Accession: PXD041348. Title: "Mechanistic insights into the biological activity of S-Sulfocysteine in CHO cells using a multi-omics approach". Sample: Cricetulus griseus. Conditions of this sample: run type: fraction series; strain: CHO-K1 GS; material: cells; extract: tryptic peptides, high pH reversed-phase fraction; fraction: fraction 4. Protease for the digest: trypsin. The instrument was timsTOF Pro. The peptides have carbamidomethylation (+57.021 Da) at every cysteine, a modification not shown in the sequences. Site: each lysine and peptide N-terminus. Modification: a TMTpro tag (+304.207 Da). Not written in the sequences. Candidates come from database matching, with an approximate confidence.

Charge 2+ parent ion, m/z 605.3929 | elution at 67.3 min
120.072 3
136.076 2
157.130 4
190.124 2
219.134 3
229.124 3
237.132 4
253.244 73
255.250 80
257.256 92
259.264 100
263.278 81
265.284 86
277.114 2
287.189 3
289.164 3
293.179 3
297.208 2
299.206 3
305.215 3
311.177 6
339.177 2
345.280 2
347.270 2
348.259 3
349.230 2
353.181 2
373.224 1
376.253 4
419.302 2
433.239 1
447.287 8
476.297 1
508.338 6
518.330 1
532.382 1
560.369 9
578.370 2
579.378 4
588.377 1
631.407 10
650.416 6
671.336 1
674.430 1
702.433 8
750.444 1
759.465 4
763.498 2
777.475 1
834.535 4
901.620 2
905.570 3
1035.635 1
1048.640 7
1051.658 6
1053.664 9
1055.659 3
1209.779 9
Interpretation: AALAAGK
Conf.: 90%
Could also be: nothing close
Mods: only the fixed ones | Calculated monoisotopic mass: 1208.7738 Da | Precursor mass error: -2.1 ppm | Intensity explained: 12% | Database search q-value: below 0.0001 | Observed mass: 1208.771 Da | Residues the ladder does not order: none
Explained peaks: tag ion at 305.215, a1 at 348.259, b1 at 376.253, b2 at 447.287, y2 at 508.338, a3 at 532.382, b3 at 560.369, y3 at 579.378, b4 at 631.407, y4 at 650.416, b5 at 702.433, b6 at 759.465, y5 at 763.498, y6 at 834.535, parent at 1209.779